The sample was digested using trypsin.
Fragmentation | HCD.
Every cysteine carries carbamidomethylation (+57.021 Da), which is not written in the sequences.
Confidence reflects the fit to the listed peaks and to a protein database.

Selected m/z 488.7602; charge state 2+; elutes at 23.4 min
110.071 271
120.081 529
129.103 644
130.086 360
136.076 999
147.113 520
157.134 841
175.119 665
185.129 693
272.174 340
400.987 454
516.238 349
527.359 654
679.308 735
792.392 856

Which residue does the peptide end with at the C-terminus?
It is arginine (R).

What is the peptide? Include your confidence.
ALLYDEPR, probability 99%

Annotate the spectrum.
y1 at 175.119; y2 at 272.174; y4 at 516.238; y5 at 679.308; y6 at 792.392; b2 at 185.129; a2 at 157.134; Y immonium at 136.076

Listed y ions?
y1, y2, y4, y5 and y6.

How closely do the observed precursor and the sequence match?
The calculated m/z comes out at 488.7585, for an error of +3.4 ppm.